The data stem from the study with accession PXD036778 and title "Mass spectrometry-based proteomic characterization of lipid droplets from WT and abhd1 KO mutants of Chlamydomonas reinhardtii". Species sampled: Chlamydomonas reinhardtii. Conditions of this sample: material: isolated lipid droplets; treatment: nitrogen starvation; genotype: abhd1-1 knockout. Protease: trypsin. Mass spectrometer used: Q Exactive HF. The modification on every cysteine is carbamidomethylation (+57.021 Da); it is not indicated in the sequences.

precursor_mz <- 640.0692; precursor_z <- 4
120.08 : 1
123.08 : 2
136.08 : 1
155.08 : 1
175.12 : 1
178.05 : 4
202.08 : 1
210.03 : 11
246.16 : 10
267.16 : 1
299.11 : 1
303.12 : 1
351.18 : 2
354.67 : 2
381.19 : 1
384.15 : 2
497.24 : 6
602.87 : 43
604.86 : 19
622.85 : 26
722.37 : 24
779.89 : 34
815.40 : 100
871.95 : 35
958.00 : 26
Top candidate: QASNLETAIADAEQRGDNALKDAR [fairly high, 90%]
Mass error: -2.0 ppm
Explained intensity: 67%
Backbone bonds with an ion: 6 of 23
Precursor neutral mass: 2556.248 Da
Residues whose order the peaks leave open: Q1-E6, T7-A8, I9-A10, A12-D22
Matched peaks: 815.40 (b8) | 871.95 (y16^2+) | 779.89 (y14^2+) | 958.00 (y18^2+) | 722.37 (y13^2+) | 246.16 (y2) | 497.24 (b5-NH3) | 384.15 (b4-NH3) | 202.08 (int SN) | 175.12 (y1)